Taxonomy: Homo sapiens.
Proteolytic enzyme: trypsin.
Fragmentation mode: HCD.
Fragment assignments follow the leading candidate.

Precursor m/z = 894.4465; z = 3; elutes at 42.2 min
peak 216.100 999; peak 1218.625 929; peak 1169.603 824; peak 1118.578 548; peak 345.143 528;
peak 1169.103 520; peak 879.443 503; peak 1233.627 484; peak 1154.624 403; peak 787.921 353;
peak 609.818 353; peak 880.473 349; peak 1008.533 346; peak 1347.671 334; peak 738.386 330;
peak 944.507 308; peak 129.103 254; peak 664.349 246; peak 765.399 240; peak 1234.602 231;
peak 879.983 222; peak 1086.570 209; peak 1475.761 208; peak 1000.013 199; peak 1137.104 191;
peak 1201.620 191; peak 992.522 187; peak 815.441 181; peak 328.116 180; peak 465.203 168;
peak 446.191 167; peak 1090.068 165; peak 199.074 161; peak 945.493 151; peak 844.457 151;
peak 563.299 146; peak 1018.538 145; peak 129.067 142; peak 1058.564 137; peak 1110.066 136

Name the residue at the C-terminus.
Arginine, symbol R.

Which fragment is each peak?
563.299 [y4]; 664.349 [y5 +T]; 765.399 [y6 +T]; 879.443 [y7 +N]; 992.522 [y8 +I]; 1218.625 [y10 +PE]; 609.818 [y10++]; 1347.671 [y11 +E]; 1475.761 [y12 +K]; 738.386 [y12++]; 787.921 [y13++ +V]; 844.457 [y14++ +I]; 879.983 [y15++ +A]; 944.507 [y16++ +E]; 1008.533 [y17++ +Q]; 1090.068 [y18++ +Y]; 1118.578 [y19++ +G]; 1169.103 [y20++ +T]; 1233.627 [y21++ +E]; 216.100 [b2 +TN]; 345.143 [b3 +E]; 446.191 [b4 +T]; 815.441 [y7-CH4SO]; 1154.624 [y10-CH4SO]; 1000.013 [y17-NH3++]; 1110.066 [y19-NH3++]; 1137.104 [y20-CH4SO++]; 1201.620 [y21-CH4SO++]; 199.074 [b2-NH3]; 328.116 [b3-NH3]; 1169.603 [y20++ isotope]

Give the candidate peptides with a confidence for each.
TNETGYQEAIVKEPEINTTLQM[Oxidation]R, 0.99

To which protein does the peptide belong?
Calcium uptake protein 2, mitochondrial (MICU2, Q8IYU8), residues 215 to 237.

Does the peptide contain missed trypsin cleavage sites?
Cleavage did not occur after K12; the total is 1.

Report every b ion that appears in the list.
b2, b3 and b4.